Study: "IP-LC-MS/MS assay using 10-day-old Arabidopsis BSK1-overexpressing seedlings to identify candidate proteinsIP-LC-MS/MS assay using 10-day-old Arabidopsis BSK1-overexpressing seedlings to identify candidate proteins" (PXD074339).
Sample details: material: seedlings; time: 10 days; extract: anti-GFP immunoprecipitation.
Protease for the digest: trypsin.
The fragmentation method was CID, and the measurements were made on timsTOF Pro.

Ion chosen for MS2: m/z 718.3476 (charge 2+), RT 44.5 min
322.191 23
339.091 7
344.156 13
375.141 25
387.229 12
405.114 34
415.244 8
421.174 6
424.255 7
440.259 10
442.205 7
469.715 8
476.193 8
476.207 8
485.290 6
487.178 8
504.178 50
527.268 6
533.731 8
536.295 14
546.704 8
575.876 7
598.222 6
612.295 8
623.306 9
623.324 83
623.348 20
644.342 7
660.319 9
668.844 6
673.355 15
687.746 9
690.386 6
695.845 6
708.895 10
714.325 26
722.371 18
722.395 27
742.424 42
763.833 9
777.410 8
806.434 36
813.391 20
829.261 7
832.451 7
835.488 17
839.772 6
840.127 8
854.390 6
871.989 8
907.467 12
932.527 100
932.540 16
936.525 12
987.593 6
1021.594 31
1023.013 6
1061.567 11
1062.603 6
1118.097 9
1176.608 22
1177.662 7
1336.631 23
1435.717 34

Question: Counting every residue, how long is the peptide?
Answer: 12 residues long.

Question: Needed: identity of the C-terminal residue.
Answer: Arginine (R).

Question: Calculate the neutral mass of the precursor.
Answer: 1434.681 Da, i.e. (m/z − 1.00728) × 2.

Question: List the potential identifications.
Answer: VC(+57.02)DEPLVSVDFR
How sure: 99%
Next best: none

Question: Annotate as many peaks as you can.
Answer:
322.191 y2
375.141 b3
405.114 C(+57.02)DE internal
504.178 b4
536.295 y4
623.306 y5
660.319 y11-NH3++
714.325 b6
722.395 y6
813.391 b7
835.488 y7
932.527 y8
1061.567 y9
1176.608 y10
1336.631 y11

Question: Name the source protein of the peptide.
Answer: Glyceraldehyde-3-phosphate dehydrogenase GAPA1, chloroplastic (GAPA1, P25856), residues 336 to 347; it is shared, with other genes numbering 5.

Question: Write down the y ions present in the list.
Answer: y2, y4, y5, y6, y7, y8, y9, y10 and y11.

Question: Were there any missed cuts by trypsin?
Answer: No missed sites.

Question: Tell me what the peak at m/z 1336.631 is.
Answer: The peak at m/z 1336.631 is the ion y11, which here means the last 11 residues (CDEPLVSVDFR), charge 1+.